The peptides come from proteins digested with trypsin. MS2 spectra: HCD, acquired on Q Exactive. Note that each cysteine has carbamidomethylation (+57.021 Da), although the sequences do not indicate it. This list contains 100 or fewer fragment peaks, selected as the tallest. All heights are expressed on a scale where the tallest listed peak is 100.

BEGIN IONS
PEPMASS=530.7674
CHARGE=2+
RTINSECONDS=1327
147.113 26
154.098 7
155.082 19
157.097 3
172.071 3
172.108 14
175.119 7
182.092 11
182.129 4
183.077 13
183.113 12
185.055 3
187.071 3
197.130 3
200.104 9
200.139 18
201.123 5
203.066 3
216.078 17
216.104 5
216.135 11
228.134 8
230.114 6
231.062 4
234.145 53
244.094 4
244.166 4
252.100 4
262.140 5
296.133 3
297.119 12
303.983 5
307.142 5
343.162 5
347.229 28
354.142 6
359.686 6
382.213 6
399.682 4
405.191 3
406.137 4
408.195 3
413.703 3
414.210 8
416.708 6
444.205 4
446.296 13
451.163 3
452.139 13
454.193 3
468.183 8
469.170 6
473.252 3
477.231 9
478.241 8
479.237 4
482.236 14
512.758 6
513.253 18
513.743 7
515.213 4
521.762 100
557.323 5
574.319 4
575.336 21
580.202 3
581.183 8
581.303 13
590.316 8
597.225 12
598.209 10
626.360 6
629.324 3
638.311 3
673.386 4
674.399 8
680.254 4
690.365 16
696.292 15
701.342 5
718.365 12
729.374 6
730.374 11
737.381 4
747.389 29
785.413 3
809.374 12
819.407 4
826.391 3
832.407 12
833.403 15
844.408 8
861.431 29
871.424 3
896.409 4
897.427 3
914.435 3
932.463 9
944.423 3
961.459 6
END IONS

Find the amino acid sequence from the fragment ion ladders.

Precursor neutral mass is 1059.520 Da (m/z 530.7674, charge state 2+).

y fragments, read from the C-terminus, starting with one water and one proton (19.018):
y1 147.113: +128.095 = K
y2 234.145: +87.032 = S
y3 347.229: +113.084 = L/I
y4 446.296: +99.067 = V
y5 575.336: +129.040 = E
y6 690.365: +115.029 = D
y7 747.389: +57.024 = G
y8 861.431: +114.042 = N
y9 932.463: +71.032 = A
Gap from the last y ion to MH+: 128.06 = Q

It matches QANGDEVLSK, which is 1059.520 Da by calculation. Telling L from I takes more than these masses.

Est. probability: 99%
Labelled peaks: 147.113 is y1; 172.071 is int NG; 172.108 is a2; 182.092 is b2-H2O; 183.077 is b2-NH3; 183.113 is int LS-H2O; 200.104 is b2; 201.123 is int LS; 216.135 is y2-H2O; 234.145 is y2; 296.133 is b3-H2O; 297.119 is b3-NH3; 347.229 is y3; 354.142 is b4-NH3; 446.296 is y4; 468.183 is b5-H2O; 469.170 is b5-NH3; 521.762 is parent-H2O^2+; 557.323 is y5-H2O; 575.336 is y5; 597.225 is b6-H2O; 598.209 is b6-NH3; 690.365 is y6; 696.292 is b7-H2O; 729.374 is y7-H2O; 747.389 is y7; 809.374 is b8-H2O; 844.408 is y8-NH3; 861.431 is y8; 896.409 is b9-H2O; 932.463 is y9
Likely interfering peptide: QVDQLTNDK [z=2] - 228.134 is b2; 262.140 is y2; 343.162 is b3; 477.231 is y4; 590.316 is y5; 833.403 is y7